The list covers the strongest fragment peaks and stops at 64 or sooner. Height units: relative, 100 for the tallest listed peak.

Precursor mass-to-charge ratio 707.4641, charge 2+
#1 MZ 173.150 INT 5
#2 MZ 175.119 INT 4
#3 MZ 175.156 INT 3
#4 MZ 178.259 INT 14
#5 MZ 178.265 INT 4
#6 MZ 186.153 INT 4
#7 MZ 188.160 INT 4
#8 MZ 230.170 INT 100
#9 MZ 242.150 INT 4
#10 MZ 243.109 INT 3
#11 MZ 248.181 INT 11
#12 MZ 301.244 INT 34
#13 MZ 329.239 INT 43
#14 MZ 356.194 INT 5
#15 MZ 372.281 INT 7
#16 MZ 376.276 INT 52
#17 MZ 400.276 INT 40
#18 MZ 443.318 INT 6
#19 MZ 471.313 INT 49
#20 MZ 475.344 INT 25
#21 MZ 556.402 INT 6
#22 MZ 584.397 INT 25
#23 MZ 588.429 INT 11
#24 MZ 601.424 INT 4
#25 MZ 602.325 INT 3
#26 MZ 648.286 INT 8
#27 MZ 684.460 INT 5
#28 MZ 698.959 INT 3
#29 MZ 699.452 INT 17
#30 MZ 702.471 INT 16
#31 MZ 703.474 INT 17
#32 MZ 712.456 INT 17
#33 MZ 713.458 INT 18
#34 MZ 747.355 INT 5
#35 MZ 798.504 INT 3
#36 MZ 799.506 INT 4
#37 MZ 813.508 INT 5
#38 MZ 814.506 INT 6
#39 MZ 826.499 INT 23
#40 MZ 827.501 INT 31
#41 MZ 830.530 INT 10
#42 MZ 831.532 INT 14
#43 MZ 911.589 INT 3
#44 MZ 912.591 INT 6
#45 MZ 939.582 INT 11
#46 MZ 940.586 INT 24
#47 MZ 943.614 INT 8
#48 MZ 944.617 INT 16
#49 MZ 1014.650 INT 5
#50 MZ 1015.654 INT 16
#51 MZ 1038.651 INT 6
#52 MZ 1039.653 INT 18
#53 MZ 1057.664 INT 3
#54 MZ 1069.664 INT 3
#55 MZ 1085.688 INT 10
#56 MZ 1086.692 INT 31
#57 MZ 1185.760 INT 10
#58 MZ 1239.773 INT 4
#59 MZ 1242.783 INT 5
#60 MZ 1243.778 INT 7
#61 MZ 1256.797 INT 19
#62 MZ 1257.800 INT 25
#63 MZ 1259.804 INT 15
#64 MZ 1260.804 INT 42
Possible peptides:
1. [TMT6plex]-VAALQNLVK[TMT6plex] [0.99]
PTMs: a TMT 6/10/11-plex tag on the N-terminus and a TMT 6/10/11-plex tag on K9
Monoisotopic mass: 1412.9121 Da
Error: +1.1 ppm
Backbone bonds with an ion: 8 of 8
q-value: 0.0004
Peak annotations: 376.276 (y1) | 475.344 (y2) | 588.429 (y3) | 702.471 (y4) | 830.530 (y5) | 943.614 (y6) | 1014.650 (y7) | 1085.688 (y8) | 329.239 (b1) | 400.276 (b2) | 471.313 (b3) | 584.397 (b4) | 712.456 (b5) | 826.499 (b6) | 939.582 (b7) | 1038.651 (b8) | 684.460 (y4-H2O) | 813.508 (y5-NH3) | 301.244 (a1) | 372.281 (a2) | 443.318 (a3) | 556.402 (a4) | 798.504 (a6) | 911.589 (a7) | 242.150 (int. LQ) | 243.109 (int. QN) | 356.194 (int. LQN) | 230.170 (whole tag)

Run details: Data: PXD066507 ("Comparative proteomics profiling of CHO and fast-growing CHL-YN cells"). Sample origin: Cricetulus griseus. The digestion used trypsin. The fragmentation method was HCD, and the measurements were made on Orbitrap Fusion Lumos.